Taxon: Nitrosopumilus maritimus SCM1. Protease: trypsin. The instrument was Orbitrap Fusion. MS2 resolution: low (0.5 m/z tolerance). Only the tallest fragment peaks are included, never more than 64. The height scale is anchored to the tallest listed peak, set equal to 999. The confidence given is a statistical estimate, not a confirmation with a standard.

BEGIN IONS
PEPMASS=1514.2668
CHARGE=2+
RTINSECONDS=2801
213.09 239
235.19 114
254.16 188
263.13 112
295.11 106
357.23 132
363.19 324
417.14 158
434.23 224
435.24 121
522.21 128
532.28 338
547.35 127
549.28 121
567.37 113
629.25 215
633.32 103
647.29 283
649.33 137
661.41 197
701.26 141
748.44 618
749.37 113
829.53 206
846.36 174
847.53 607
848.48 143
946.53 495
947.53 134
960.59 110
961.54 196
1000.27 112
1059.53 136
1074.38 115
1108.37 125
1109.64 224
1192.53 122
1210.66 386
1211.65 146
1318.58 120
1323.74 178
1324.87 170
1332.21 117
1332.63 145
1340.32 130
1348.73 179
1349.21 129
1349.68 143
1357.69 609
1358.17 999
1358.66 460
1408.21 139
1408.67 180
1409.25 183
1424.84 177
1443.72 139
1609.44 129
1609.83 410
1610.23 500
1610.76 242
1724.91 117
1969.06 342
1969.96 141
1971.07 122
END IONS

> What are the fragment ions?
363.19 = y3 +TDK; 434.23 = y4 +A; 547.35 = y5 +L; 661.41 = y6 +N; 748.44 = y7 +S; 847.53 = y8 +V; 946.53 = y9 +V; 1109.64 = y10 +Y; 1210.66 = y11 +T; 1323.74 = y12 +L; 1424.84 = y13 +T; 1609.83 = y15 +GQ; 1969.06 = y19; 1357.69 = y26 2+; 1408.21 = y27 2+ +T; 213.09 = b2 +VL; 567.37 = b6; 960.59 = b9 +YDD; 1059.53 = b10 +V; 417.14 = y4-NH3; 829.53 = y8-H2O; 1348.73 = y26-H2O 2+; 549.28 = b6-H2O; 749.37 = y7 isotope; 848.48 = y8 isotope; 947.53 = y9 isotope; 1211.65 = y11 isotope; 1324.87 = y12 isotope; 1969.96 = y19 isotope

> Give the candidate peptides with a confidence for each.
* VLTPGVYDDVGSTNGQTLTYVVSNLATDK: 99%

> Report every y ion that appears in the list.
y3, y4, y5, y6, y7, y8, y9, y10, y11, y12, y13, y15, y19, y26 and y27.